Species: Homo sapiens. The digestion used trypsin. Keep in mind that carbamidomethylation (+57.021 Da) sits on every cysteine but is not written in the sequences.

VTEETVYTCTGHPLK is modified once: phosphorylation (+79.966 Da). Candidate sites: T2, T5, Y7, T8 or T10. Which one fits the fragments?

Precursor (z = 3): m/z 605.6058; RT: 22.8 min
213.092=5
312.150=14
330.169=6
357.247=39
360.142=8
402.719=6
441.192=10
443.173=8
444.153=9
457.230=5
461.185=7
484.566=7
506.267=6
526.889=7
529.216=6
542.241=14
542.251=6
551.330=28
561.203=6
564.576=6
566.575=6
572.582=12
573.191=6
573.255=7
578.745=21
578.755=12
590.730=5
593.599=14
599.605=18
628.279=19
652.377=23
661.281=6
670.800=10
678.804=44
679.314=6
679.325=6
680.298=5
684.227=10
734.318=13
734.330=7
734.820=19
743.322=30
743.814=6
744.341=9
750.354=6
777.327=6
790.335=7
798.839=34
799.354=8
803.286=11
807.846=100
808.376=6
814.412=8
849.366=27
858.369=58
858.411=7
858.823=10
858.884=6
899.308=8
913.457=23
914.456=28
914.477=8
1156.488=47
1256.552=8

Placement on Y7 fits y8++ at 457.230 and y8 at 913.457; placement on T8 does not. What is seen for y9++ at 578.745, y10++ at 628.279 and y9 at 1156.488 fits Y7 and does not fit T5. The site that agrees with y8++ at 457.230, y6 at 652.377 and y8 at 913.457 is Y7 and not T10. It sits on Y7: VTEETVY(ph)TCTGHPLK.

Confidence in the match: 0.99
Peak identities: b3 at 330.17 | y3 at 357.25 | TEE internal at 360.14 | b4-H2O at 441.19 | TVY(ph) internal at 444.15 | y8++ at 457.23 | TEET internal at 461.19 | b5-H2O at 542.24 | y5 at 551.33 | y14+++ at 572.58 | ETVY(ph) internal at 573.19 | y9++ at 578.75 | p-H2O+++ at 599.61 | y10++ at 628.28 | y6 at 652.38 | y11++ at 678.80 | y12-H2O++ at 734.32 | y12-NH3++ at 734.82 | y12++ at 743.32 | y13-H2O++ at 798.84 | y13++ at 807.85 | y14-H2O++ at 849.37 | y14++ at 858.37 | y8 at 913.46 | y9 at 1156.49